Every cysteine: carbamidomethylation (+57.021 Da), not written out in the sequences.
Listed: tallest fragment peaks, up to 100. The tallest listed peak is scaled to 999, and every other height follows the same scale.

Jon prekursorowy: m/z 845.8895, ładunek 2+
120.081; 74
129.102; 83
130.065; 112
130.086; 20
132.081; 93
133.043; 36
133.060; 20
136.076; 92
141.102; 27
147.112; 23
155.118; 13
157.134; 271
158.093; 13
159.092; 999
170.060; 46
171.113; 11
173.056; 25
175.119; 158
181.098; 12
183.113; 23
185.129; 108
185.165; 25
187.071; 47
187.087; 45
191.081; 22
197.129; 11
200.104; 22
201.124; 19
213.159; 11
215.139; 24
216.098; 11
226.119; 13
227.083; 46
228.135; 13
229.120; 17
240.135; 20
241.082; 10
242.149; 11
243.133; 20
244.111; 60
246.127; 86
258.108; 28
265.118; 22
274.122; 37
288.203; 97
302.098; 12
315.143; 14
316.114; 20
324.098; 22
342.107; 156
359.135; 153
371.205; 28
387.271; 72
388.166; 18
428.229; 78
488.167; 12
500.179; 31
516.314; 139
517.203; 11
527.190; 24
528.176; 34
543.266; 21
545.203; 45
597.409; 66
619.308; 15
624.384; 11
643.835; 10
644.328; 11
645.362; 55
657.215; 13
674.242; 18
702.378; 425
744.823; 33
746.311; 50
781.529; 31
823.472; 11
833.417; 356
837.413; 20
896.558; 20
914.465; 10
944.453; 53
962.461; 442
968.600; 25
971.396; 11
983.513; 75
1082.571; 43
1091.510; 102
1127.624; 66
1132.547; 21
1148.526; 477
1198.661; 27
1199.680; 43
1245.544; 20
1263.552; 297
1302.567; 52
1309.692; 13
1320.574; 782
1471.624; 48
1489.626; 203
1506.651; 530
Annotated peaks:
175.119: y1
288.203: y2
387.271: y3
516.314: y4
645.362: y5
702.378: y6
833.417: y7
962.461: y8
1091.510: y9
1148.526: y10
1263.552: y11
1320.574: y12
1506.651: y13
185.129: b2
371.205: b3
428.229: b4
158.093: y1-NH3
944.453: y8-H2O
1245.544: y11-H2O
1302.567: y12-H2O
1489.626: y13-NH3
744.823: y13-H2O++
971.396: b9-H2O
157.134: a2
173.056: internal GD
185.165: internal VL-CO
187.071: internal GE
201.124: internal EV-CO
213.159: internal VL
229.120: internal EV
244.111: internal WG
302.098: internal DGE
316.114: internal GEE
359.135: internal WGD
159.092: immonium W
Putative peptide: AIWGDGEEMGEEVLR, very high
Elemental formula: C72H111N19O26S
Calculated monoisotopic mass: 1689.7668 Da
Intensity explained: 74%
Cleavages seen: 13 of 14
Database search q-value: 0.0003
Protein match: AAA+ ATPase domain-containing protein (NEMVEDRAFT_v1g244951, A7SFP4)
Precursor neutral mass: 1689.764 Da
Stretches of unproven order: A1-I2

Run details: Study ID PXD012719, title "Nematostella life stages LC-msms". Derived from Nematostella vectensis. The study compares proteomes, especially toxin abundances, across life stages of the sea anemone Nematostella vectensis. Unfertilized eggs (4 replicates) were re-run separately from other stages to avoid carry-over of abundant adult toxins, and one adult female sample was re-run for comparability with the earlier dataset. Enzyme used for proteolysis: trypsin. The spectra were recorded on Q Exactive. Charge deconvolution was applied to those fragments whose charge was readable.